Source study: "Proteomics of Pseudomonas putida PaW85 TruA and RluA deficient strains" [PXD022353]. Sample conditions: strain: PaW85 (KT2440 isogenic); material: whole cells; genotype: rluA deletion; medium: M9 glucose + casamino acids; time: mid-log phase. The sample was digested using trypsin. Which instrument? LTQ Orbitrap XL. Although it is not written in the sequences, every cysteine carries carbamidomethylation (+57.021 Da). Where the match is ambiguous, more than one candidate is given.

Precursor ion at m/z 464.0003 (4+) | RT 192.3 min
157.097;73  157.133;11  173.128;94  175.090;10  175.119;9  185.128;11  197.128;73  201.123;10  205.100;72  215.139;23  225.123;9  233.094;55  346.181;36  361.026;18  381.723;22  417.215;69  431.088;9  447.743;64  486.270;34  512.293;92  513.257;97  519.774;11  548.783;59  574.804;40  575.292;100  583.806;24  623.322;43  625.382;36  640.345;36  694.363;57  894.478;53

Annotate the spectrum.
486.270 -> y4, 623.322 -> y5, 694.363 -> y6, 894.478 -> y8, 447.743 -> y8^2, 513.257 -> y9^2, 548.783 -> y10^2, 233.094 -> b2, 346.181 -> b3, 417.215 -> b4, 512.293 -> b5-H2O, 205.100 -> a2, 157.133 -> internal LA-CO, 173.128 -> internal SI-CO, 185.128 -> internal LA, 201.123 -> internal SI

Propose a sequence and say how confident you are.
TMLAINLAMSIAHHTTK - 0.99

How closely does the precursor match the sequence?
Theoretical m/z = 463.9998, thus error = +1.2 ppm.

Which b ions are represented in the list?
b2, b3 and b4.

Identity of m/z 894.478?
m/z 894.478 is labelled y8, which refers to the last 8 residues (SIAHHTTK), charge 1+.

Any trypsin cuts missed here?
Missed cleavages: none.